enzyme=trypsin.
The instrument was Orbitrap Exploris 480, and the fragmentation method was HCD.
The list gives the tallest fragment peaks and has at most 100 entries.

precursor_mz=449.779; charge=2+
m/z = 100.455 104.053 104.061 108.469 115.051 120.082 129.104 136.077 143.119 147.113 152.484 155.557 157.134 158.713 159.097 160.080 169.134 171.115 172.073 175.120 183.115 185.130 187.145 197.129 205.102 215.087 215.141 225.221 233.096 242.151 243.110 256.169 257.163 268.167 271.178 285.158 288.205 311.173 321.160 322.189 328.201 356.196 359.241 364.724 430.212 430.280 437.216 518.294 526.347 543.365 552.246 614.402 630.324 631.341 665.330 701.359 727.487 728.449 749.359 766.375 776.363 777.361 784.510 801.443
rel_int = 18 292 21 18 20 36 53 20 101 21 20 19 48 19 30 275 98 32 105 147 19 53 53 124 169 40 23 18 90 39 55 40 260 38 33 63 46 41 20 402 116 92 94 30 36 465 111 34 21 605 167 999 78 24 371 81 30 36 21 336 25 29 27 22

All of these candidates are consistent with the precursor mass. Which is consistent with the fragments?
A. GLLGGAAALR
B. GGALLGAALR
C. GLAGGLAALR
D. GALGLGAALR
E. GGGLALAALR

E: GGGLALAALR. Matched b and y ions by option: 7 for A, 6 for B, 10 for C, 5 for D and 12 for E.

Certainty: 0.99
Fragment annotation: 115.051 [b2]; 172.073 [b3]; 175.120 [y1]; 242.151 [GLA internal]; 256.169 [ALA internal]; 257.163 [a4]; 271.178 [y2-17]; 285.158 [b4]; 288.205 [y2]; 328.201 [a5]; 356.196 [b5]; 359.241 [y3]; 430.280 [y4]; 543.365 [y5]; 614.402 [y6]; 727.487 [y7]; 784.510 [y8]